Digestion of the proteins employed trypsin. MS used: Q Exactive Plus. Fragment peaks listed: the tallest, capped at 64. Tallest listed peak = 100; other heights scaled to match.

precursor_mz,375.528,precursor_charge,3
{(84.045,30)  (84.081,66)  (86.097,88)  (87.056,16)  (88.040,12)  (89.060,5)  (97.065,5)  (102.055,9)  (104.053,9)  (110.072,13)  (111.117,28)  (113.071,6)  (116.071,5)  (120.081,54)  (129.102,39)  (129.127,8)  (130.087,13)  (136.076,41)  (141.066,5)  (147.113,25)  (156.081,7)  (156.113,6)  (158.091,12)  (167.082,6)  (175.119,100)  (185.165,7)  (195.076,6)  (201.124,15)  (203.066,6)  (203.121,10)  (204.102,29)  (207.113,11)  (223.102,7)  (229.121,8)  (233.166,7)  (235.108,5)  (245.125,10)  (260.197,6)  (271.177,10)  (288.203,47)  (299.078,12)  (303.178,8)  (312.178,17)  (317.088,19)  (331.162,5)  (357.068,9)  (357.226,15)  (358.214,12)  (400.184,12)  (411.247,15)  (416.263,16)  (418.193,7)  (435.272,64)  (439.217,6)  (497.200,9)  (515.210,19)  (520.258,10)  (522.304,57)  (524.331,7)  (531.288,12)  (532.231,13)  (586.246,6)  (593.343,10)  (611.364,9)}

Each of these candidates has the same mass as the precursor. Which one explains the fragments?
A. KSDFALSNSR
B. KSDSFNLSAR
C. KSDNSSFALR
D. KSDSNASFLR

D, namely KSDSNASFLR.

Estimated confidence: 0.99
Assigned peaks: 84.08 is K-NH3 immonium | 86.10 is L/I immonium | 87.06 is N immonium | 88.04 is D immonium | 120.08 is F immonium | 158.09 is y1-NH3 | 175.12 is y1 | 203.07 is int SD | 207.11 is int SF-CO | 235.11 is int SF | 271.18 is y2-NH3 | 288.20 is y2 | 331.16 is b3 | 400.18 is b4-H2O | 418.19 is b4 | 435.27 is y3 | 515.21 is b5-NH3 | 522.30 is y4 | 532.23 is b5 | 586.25 is b6-NH3 | 593.34 is y5